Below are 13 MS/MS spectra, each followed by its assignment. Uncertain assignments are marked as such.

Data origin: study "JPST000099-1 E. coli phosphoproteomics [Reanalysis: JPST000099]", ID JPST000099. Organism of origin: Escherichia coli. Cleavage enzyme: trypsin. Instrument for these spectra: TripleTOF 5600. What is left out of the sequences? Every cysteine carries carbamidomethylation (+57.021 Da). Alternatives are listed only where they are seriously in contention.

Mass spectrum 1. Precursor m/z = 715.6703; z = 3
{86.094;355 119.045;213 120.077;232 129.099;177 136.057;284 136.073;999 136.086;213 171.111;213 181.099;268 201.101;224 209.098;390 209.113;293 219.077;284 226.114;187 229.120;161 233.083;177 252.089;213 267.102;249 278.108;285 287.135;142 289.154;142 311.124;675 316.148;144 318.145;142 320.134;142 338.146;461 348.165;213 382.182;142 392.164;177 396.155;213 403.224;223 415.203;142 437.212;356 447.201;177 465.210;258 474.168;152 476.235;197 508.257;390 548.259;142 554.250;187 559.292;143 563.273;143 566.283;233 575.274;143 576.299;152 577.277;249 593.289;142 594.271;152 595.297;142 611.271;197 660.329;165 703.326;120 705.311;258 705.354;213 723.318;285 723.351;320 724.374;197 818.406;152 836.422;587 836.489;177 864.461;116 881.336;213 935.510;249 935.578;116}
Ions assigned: y2 +YE at 311.124; b3 +AHE at 338.146; b4 +V at 437.212; b5 +A at 508.257; b7 +SQ at 723.351; b8 +L at 836.422; b9 +V at 935.510; b11^2+ +M(ox)A at 577.277; b3-H2O at 320.134; b8-H2O at 818.406; internal-ASQ at 287.135; L/I immonium at 86.094; Y immonium at 136.073
Top candidate: AHEVASQLVM(ox)AAGIYNYYE, probability 0.90
Elemental formula: C96H141N23O31S
Backbone bonds with an ion: 8 of 18
Order not shown by the fragments: A1-E3, S6-Q7, M10-A11, A12-Y17, Y18-E19

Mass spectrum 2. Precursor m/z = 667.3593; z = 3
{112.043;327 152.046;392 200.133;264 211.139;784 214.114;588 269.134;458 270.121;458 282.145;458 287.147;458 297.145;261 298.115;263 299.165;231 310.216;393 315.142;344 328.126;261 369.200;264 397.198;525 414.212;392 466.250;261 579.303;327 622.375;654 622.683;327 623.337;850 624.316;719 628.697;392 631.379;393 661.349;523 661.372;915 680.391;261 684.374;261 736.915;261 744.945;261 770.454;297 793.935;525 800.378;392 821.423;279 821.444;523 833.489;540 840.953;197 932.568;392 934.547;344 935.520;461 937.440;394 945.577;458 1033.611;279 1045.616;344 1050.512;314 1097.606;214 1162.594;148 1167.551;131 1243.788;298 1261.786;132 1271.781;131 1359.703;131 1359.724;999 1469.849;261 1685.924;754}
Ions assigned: y2 +T(ph)K at 328.126; y10 at 1050.512; y13 +PLV at 1359.703; y16 +VNL at 1685.924; b2 +QW at 315.142; b3 +V at 414.212; b14^2+ at 736.915; y13-H3PO4^2+ at 631.379; y15-H3PO4^2+ at 744.945; b2-NH3 at 298.115; b5-H2O at 623.337; b5-NH3 at 624.316; b9-H2O at 1045.616; a2 at 287.147; prec-H2O^3+ at 661.349
Top candidate: QWVNLPLVLHGASGLST(ph)K, probability 0.70; alternatively QWVNLPLVLHGASGLS(ph)TK, probability 0.10; alternatively QWVNLPLVLHGAS(ph)GLSTK, probability 0.05

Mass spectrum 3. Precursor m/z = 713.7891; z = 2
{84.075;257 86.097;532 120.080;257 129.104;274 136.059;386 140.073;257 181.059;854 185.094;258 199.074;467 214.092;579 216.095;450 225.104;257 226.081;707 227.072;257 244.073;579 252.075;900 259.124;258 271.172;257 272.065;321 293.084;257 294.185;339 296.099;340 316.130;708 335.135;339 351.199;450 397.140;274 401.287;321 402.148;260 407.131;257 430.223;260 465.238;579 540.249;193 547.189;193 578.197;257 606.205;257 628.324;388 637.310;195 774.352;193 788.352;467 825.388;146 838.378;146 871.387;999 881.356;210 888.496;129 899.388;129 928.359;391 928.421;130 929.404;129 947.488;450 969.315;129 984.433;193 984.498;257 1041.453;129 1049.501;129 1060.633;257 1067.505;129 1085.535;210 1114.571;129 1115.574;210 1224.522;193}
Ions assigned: y2 +FK at 294.185; y3 +G at 351.199; y4 +N at 465.238; y6 +CY at 788.352; y1-H2O at 129.104; y7-H3PO4 at 871.387; b2-H2O at 226.081; a2 at 216.095; internal-YNG at 335.135; L/I immonium at 86.097; F immonium at 120.080
Top candidate: NETLT(ph)CYNGFK, probability 0.75; alternatively NET(ph)LTCYNGFK, probability 0.20

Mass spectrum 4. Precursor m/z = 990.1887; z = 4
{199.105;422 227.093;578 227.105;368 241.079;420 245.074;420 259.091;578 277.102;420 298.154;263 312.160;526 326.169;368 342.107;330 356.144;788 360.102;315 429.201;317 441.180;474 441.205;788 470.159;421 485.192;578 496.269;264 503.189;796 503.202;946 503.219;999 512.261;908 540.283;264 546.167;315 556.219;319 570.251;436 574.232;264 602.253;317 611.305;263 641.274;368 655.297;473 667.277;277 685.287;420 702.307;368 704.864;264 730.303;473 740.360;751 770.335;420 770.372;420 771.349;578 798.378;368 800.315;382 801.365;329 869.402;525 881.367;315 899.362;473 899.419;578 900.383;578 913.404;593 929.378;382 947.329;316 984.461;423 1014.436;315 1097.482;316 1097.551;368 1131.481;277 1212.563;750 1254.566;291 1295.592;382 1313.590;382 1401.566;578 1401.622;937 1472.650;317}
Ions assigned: y2 +EE at 277.102; y4 +PE at 503.202; y12 at 1401.566; b5 at 496.269; b6 +D at 611.305; b7 +E at 740.360; b8 +E at 869.402; b10 +DL at 1097.482; b12 +DT at 1313.590; y2-H2O at 259.091; y4-H2O at 485.192; b12-H2O at 1295.592
Top candidate: VAEPVDEEDLDTIDGSAAEGDDEIAPEVDVDDEPEEE, probability 0.90
Elemental formula: C162H245N37O78
Backbone bonds with an ion: 9 of 36
Order not shown by the fragments: V1-V5, D9-L10, D11-T12, I13-A25, P26-E33, P34-E35

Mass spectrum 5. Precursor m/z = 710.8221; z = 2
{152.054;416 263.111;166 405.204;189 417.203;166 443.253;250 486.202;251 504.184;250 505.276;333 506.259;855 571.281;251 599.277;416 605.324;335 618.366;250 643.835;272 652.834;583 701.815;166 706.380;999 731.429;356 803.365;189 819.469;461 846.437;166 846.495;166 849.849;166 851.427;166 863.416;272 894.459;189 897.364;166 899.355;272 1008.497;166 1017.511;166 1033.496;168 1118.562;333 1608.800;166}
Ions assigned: y4 at 405.204; y5 +T at 506.259; y6 +V at 605.324; y7 +T at 706.380; y8 +I at 819.469; y10-H3PO4 at 1017.511; y11-H3PO4 at 1118.562; b8-H2O at 897.364; prec-H2O^2+ at 701.815; internal-EITV at 443.253
Top candidate: GFTS(ph)EITVTSNGK, probability 0.75; alternatively GFT(ph)SEITVTSNGK, probability 0.20

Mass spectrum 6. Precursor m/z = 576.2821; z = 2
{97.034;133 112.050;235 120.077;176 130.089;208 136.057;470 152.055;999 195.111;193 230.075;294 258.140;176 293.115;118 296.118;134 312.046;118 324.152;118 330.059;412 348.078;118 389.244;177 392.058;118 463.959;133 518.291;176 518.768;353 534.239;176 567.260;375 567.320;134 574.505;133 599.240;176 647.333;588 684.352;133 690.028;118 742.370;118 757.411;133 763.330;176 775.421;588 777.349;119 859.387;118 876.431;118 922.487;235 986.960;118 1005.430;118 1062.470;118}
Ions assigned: y3 +LEK at 389.244; y4 +E at 518.291; y5 +E at 647.333; y6 +K at 775.421; y7 +F at 922.487; y8^2+ +N at 518.768; b2 +DN at 230.075; b6 at 763.330; y1-NH3 at 130.089; y6-H2O at 757.411; b7-NH3 at 859.387
Top candidate: DNFKEELEK, probability 0.99
Elemental formula: C50H78N12O19
Backbone bonds with an ion: 6 of 8
Order not shown by the fragments: L7-K9

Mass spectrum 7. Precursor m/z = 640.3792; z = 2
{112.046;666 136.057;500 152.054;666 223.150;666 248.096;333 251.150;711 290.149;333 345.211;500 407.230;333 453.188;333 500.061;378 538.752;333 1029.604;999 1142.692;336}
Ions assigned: y3 +PTK at 345.211; y10 at 1029.604; y11 +L at 1142.692; b2 +HL at 251.150
Top candidate: HLGVEASLKPTK, probability 0.90
Elemental formula: C57H98N16O17
Backbone bonds with an ion: 3 of 11
Order not shown by the fragments: G3-K9, P10-K12

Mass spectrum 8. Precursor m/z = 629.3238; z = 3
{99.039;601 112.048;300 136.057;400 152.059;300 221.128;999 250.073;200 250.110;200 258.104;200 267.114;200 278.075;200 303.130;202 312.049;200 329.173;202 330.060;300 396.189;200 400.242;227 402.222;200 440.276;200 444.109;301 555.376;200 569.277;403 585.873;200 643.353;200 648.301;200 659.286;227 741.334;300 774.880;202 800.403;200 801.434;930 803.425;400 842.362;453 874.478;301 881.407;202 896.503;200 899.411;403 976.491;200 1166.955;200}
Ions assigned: y5 at 569.277; y8 +TGD at 842.362; b7 at 803.425; b8 +A at 874.478; y7-H3PO4 at 643.353; a2 at 221.128
Top candidate: TFQEILAALGTGDALAS(ph)K, probability 0.80; alternatively TFQEILAALGT(ph)GDALASK, probability 0.10

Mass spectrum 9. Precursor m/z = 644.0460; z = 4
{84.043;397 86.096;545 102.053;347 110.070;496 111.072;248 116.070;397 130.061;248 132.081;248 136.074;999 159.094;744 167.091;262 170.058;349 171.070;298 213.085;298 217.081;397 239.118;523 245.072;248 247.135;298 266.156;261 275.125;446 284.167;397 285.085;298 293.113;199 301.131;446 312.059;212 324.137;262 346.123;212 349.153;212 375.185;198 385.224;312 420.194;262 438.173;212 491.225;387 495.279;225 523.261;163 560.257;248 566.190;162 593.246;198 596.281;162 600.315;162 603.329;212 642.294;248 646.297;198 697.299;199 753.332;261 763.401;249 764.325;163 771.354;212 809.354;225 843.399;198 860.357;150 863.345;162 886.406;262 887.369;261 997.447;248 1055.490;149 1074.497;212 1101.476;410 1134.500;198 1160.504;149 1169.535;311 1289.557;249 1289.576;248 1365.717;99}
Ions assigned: y2 +HK at 284.167; y3 +T at 385.224; y6 +EEQ at 771.354; y7 +D at 886.406; b5 at 560.257; b8 +HHY at 997.447; b9 +Y at 1160.504; b10 +E at 1289.557; y4-H2O at 495.279; y16-NH3^2+ at 1055.490; L/I immonium at 86.096; H immonium at 110.070; Y immonium at 136.074; W immonium at 159.094
Top candidate: TSEELHHYYEIVWDEEQTHK, probability 0.90
Elemental formula: C115H161N29O39
Backbone bonds with an ion: 8 of 19
Order not shown by the fragments: T1-L5, H6-Y8, I11-W13, E15-Q17, H19-K20

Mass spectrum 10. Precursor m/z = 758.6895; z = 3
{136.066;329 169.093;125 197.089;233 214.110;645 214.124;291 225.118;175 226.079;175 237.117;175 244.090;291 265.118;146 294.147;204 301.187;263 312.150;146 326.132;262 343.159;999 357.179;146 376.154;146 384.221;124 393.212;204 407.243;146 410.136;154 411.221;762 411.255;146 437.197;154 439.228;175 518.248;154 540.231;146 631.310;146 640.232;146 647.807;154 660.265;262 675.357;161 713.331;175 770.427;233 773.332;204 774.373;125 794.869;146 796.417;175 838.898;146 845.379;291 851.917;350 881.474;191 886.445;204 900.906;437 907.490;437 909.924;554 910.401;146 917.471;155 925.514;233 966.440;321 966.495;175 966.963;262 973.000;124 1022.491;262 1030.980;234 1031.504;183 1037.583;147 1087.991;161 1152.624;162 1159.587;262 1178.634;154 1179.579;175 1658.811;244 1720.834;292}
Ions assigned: y6 at 773.332; y10 at 1179.579; y11^2+ +D at 647.807; y12^2+ +M at 713.331; y13^2+ +Y at 794.869; y14^2+ +T at 845.379; y16^2+ +IE at 966.440; y17^2+ +E at 1030.980; y18^2+ +N at 1087.991; b2 +VN at 214.124; b3 +E at 343.159; y3-H3PO4 at 301.187; y6-H3PO4 at 675.357; y8-H3PO4 at 925.514; y15-H3PO4 at 1720.834; y15-H2O^2+ at 900.906; y16-H3PO4^2+ at 917.471; b2-NH3 at 197.089; b3-NH3 at 326.132; b4-NH3 at 439.228; internal-NEI at 357.179; internal-GVHL at 407.243
Top candidate: VNEIETYMDGVHLICTT(ph)AK, probability 0.70; alternatively VNEIETYMDGVHLICT(ph)TAK, probability 0.30

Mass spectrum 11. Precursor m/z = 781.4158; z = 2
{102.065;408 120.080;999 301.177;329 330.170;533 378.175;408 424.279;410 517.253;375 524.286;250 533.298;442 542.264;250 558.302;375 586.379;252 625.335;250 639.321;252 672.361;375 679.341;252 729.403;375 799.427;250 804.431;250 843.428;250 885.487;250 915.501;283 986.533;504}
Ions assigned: y6 at 672.361; y7 +G at 729.403; y9 +VG at 885.487; y10 +T at 986.533; b5-H2O at 558.302; F immonium at 120.080
Top candidate: VFTEVTVGGPLSNNK, probability 0.90
Elemental formula: C69H112N18O23
Backbone bonds with an ion: 4 of 14
Order not shown by the fragments: V1-V5, V7-G8, P10-K15

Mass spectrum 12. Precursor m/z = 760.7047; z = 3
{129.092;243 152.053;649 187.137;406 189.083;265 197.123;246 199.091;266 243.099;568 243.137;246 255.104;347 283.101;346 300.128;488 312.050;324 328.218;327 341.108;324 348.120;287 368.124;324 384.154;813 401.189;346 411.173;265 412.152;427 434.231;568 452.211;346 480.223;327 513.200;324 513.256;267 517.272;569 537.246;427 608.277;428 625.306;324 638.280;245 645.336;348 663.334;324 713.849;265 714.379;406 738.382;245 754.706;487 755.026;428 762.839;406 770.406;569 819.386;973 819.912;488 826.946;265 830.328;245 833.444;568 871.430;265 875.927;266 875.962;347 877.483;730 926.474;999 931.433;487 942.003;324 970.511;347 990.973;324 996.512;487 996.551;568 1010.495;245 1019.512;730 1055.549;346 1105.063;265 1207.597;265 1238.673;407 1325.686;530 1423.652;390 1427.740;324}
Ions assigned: y4 at 434.231; y12 at 1423.652; y13^2+ +T at 762.839; y14^2+ +L at 819.386; y15^2+ +I at 875.927; y17^2+ +ET at 990.973; b4 at 300.128; y5-H2O at 517.272; y8-H3PO4 at 833.444; y9-H3PO4 at 996.512; y12-H3PO4^2+ at 663.334; y13-H3PO4^2+ at 713.849; y14-H3PO4^2+ at 770.406; y15-H3PO4^2+ at 826.946; y17-H3PO4^2+ at 942.003; y18-H3PO4^2+ at 970.511; y18-H2O^2+ at 1010.495; b4-NH3 at 283.101; b5-NH3 at 412.152; b6-NH3 at 513.200; b7-H2O at 625.306; b8-H2O at 738.382; b10-H2O at 926.474; prec-NH3^3+ at 755.026
Top candidate: AGNGETILTSELYTS(ph)KTSAEK, probability 0.50; alternatively AGNGETILTSELYT(ph)SKTSAEK, probability 0.15; alternatively AGNGETILTSELYTSKTS(ph)AEK, probability 0.15; alternatively AGNGETILTSELYTSKT(ph)SAEK, probability 0.10

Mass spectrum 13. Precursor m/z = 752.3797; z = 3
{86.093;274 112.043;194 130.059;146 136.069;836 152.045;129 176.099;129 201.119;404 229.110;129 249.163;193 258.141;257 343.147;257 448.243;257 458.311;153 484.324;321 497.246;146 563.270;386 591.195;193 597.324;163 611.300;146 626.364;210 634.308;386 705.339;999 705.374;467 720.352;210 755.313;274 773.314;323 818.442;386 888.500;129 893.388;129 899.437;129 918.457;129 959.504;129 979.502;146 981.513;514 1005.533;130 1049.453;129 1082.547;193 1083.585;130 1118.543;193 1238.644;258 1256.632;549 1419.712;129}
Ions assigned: y4 at 448.243; y5 +D at 563.270; y6 +A at 634.308; y7 +A at 705.339; y8 +I at 818.442; y10 +TY at 1082.547; b5 at 484.324
Top candidate: SLGLISADSDDVTYIAADEATK, probability 0.90
Elemental formula: C96H155N23O39
Backbone bonds with an ion: 7 of 21
Order not shown by the fragments: S1-I5, S6-V12, T13-Y14, E19-K22